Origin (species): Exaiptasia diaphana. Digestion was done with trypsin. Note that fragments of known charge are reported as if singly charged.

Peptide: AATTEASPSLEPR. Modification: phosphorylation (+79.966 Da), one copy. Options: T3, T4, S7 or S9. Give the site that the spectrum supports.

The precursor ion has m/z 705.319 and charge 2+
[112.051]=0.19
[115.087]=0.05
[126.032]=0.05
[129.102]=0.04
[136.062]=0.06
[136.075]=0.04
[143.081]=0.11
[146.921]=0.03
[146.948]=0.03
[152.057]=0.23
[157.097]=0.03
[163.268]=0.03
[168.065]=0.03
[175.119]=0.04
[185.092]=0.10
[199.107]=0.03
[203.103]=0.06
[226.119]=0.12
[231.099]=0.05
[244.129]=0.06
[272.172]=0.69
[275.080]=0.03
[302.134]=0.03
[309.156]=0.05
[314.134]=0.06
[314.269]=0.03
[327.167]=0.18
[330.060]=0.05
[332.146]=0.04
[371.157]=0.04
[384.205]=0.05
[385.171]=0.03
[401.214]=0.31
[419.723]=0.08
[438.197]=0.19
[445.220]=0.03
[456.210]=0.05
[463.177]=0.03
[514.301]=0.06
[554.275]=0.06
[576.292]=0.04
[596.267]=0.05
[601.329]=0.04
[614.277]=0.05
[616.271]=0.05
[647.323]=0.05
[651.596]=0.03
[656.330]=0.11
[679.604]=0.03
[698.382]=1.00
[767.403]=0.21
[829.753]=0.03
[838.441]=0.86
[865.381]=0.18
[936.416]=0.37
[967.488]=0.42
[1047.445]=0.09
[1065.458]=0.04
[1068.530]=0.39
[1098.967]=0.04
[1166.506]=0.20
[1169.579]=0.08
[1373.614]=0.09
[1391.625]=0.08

S7 is the site: AATTEAS(+79.97)PSLEPR. S7, not S9, is consistent with y5 at 601.329 and y6 at 698.382. Evidence: y7 at 865.381, y8 at 936.416 and y9 at 1065.458. Fits S7. Does not fit T4. y7 at 865.381, y8 at 936.416 and y10 at 1166.506 can be explained by S7 but not by T3.

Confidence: 99%
Annotation:
* 115.087 = a2
* 143.081 = b2
* 157.097 = PS-CO internal
* 175.119 = y1
* 185.092 = PS internal
* 203.103 = TT internal
* 226.119 = b3-H2O
* 231.099 = TE internal
* 244.129 = b3
* 272.172 = y2
* 302.134 = TEA internal
* 314.134 = TTE-H2O internal
* 327.167 = b4-H2O
* 332.146 = TTE internal
* 384.205 = y7-H3PO4++
* 401.214 = y3
* 419.723 = y8-H3PO4++
* 456.210 = b5-H2O
* 514.301 = y4
* 601.329 = y5
* 614.277 = b7-H3PO4
* 656.330 = precursor-H3PO4++
* 698.382 = y6
* 767.403 = y7-H3PO4
* 838.441 = y8-H3PO4
* 865.381 = y7
* 936.416 = y8
* 967.488 = y9-H3PO4
* 1047.445 = y9-H2O
* 1065.458 = y9
* 1068.530 = y10-H3PO4
* 1166.506 = y10
* 1169.579 = y11-H3PO4